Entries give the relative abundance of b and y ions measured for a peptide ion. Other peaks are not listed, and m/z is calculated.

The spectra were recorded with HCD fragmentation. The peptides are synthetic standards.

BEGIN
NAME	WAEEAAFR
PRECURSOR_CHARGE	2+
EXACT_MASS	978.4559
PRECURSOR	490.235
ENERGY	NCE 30
| mass/charge | rel_int | annotation |
| :--- | :--- | :--- |
| 175.119 | 130 | y1 |
| 258.124 | 280 | b2 |
| 322.187 | 100 | y2 |
| 387.166 | 60 | b3 |
| 393.224 | 210 | y3 |
| 464.262 | 410 | y4 |
| 516.209 | 10 | b4 |
| 593.304 | 550 | y5 |
| 722.347 | 1000 | y6 |
| 793.384 | 790 | y7 |
END

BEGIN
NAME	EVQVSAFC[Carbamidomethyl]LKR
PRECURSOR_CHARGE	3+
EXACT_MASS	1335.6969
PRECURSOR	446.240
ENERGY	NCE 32
| mass/charge | rel_int | annotation |
| :--- | :--- | :--- |
| 175.119 | 290 | y1 |
| 229.118 | 60 | b2 |
| 288.668 | 130 | y4^2+ |
| 303.214 | 160 | y2 |
| 357.177 | 30 | b3 |
| 362.202 | 600 | y5^2+ |
| 397.721 | 350 | y6^2+ |
| 416.298 | 270 | y3 |
| 441.237 | 1000 | y7^2+ |
| 490.771 | 270 | y8^2+ |
| 554.800 | 30 | y9^2+ |
| 576.329 | 660 | y4 |
| 723.397 | 670 | y5 |
| 794.434 | 290 | y6 |
| 881.466 | 680 | y7 |
| 980.535 | 40 | y8 |
END

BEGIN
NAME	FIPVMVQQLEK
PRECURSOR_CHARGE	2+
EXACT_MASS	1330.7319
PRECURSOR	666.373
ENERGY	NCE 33
| mass/charge | rel_int | annotation |
| :--- | :--- | :--- |
| 147.113 | 90 | y1 |
| 261.160 | 150 | b2 |
| 276.155 | 60 | y2 |
| 358.213 | 20 | b3 |
| 389.239 | 70 | y3 |
| 438.236 | 10 | y7^2+ |
| 487.771 | 10 | y8^2+ |
| 517.298 | 110 | y4 |
| 536.297 | 820 | y9^2+ |
| 645.357 | 210 | y5 |
| 744.425 | 320 | y6 |
| 875.466 | 1000 | y7 |
| 974.534 | 270 | y8 |
| 1071.587 | 540 | y9 |
END

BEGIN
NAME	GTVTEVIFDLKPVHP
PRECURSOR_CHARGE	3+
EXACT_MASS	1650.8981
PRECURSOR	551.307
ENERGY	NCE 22
| mass/charge | rel_int | annotation |
| :--- | :--- | :--- |
| 116.071 | 30 | y1 |
| 159.076 | 110 | b2 |
| 258.145 | 20 | b3 |
| 345.719 | 20 | y6^2+ |
| 359.193 | 60 | b4 |
| 403.232 | 10 | y7^2+ |
| 449.251 | 40 | y4 |
| 476.766 | 40 | y8^2+ |
| 488.235 | 20 | b5 |
| 533.308 | 90 | y9^2+ |
| 582.842 | 180 | y10^2+ |
| 647.364 | 310 | y11^2+ |
| 697.888 | 1000 | y12^2+ |
| 747.422 | 440 | y13^2+ |
| 805.457 | 10 | y7 |
| 952.525 | 10 | y8 |
END